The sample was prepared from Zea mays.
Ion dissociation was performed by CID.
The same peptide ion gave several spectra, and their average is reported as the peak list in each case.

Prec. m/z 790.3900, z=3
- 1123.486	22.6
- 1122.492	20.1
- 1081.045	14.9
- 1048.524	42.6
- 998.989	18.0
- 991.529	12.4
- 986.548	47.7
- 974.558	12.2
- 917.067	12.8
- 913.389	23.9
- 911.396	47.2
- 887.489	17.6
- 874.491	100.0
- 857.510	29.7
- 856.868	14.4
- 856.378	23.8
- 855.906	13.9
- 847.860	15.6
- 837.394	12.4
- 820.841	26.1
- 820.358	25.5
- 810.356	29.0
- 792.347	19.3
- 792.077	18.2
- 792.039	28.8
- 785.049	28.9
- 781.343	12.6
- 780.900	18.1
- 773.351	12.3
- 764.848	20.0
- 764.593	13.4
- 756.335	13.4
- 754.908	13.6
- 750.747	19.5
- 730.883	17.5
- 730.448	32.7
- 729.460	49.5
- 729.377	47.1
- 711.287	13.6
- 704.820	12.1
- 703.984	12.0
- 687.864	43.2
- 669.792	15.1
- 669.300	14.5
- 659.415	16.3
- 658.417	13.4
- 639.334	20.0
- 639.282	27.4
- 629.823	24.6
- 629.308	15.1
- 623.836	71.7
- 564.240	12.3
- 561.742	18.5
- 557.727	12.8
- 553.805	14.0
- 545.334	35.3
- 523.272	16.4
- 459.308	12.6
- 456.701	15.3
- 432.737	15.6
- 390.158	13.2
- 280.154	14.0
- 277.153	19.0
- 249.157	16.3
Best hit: C[Carbamidomethyl]LHDIGNTPN[Deamidated]PYEQAISIIGR
P(correct): 95%
Elemental formula: C102H161N29O34S
Calculated mass: 2368.1481 Da
Matched intensity: 36%
Cleavages seen: 10 of 20
Residues the ladder does not order: C1-L2, H3-I5, G6-N7, P9-N10, P11-Y12, S17-R21
Fragment assignments: 623.836 [y11 2+], 729.460 [y7], 986.548 [y9], 911.396 [b8], 1048.524 [y19 2+], 545.334 [y5], 857.510 [y8], 810.356 [b7], 639.282 [b5], 820.841 [b14 2+], 856.378 [b15 2+], 1123.486 [b10], 792.347 [b7-H2O], 847.860 [b15-NH3 2+], 856.868 [b15 2+ isotope], 658.417 [y6], 390.158 [PYE internal]